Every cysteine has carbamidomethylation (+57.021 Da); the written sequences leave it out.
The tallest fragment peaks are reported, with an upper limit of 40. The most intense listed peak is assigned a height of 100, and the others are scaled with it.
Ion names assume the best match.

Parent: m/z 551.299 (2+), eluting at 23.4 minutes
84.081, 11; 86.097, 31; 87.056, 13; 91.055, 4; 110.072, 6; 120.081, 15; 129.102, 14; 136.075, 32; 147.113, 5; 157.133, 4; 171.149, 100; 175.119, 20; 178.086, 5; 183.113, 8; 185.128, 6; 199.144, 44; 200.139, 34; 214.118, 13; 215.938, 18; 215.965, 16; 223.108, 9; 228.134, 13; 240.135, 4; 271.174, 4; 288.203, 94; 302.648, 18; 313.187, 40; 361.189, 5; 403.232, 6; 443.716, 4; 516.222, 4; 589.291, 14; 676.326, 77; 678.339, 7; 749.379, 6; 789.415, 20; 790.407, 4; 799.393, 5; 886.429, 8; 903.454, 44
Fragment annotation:
| m/z | ion |
|---|---|
| 86.097 | immonium L/I |
| 87.056 | immonium N |
| 171.149 | a2 |
| 175.119 | y1 |
| 199.144 | b2 |
| 200.139 | internal NI-CO |
| 214.118 | internal VN |
| 228.134 | internal NI |
| 271.174 | y2-NH3 |
| 288.203 | y2 |
| 313.187 | b3 |
| 403.232 | y3 |
| 443.716 | y8-NH3^2+ |
| 589.291 | y5 |
| 676.326 | y6 |
| 789.415 | y7 |
| 886.429 | y8-NH3 |
| 903.454 | y8 |
Possible peptides:
1. VVNISGEDIR (high, 98%)
Modified residues: none
Formula: C46H80N14O17
Calculated monoisotopic mass: 1100.5826 Da
Matched intensity: 74%
Cleavages seen: 7 of 9
Neutral mass: 1100.583 Da
Residues the ladder does not order: G6-E7

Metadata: Species: Echinococcus multilocularis. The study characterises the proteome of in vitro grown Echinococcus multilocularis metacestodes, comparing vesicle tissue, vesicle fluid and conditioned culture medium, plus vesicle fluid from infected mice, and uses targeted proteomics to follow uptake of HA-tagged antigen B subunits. Conditions of this sample: material: metacestode vesicle tissue; method: nanoLC C18, Q Exactive, data-dependent label-free. Proteins were digested with trypsin. Fragmentation used: HCD.